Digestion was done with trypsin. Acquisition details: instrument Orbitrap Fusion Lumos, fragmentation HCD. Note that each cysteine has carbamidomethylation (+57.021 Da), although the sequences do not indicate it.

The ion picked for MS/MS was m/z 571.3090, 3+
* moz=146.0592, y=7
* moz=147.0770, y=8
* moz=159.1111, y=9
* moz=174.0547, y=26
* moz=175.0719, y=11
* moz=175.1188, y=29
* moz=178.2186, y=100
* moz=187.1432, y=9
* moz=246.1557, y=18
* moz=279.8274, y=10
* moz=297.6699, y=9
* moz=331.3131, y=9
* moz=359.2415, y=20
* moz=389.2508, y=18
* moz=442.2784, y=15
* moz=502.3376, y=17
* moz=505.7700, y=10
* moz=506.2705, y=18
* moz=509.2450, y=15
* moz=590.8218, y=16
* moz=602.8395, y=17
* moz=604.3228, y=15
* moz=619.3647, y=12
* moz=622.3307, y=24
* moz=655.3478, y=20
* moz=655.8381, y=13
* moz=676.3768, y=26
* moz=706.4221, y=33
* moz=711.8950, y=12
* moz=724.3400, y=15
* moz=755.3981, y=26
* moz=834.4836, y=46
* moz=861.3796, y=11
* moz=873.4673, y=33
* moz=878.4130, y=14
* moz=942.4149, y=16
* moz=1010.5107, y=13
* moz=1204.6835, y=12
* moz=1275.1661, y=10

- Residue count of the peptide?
  Length: 15 residues.

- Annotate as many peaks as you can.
  y1 +R: 175.1188
y3 +TL: 389.2508
y4 +I: 502.3376
y6 +GF: 706.4221
y7 +Q: 834.4836
y10 +AGK(gg): 1204.6835
y10^2+: 602.8395
y11^2+ +F: 676.3768
b2 +SS: 175.0719
a2: 147.0770

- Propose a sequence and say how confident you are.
  SSSVFAGK(gg)QGFITLR
Posterior probability: 0.99

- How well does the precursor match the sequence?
  Since the calculated m/z is 571.3090, the error works out to -0.1 ppm.

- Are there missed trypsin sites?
  None were missed.

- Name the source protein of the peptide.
  Midasin (MDN1, Q9NU22), residues 1259 to 1273.

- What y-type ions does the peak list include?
  y1, y3, y4, y6, y7, y10 and y11.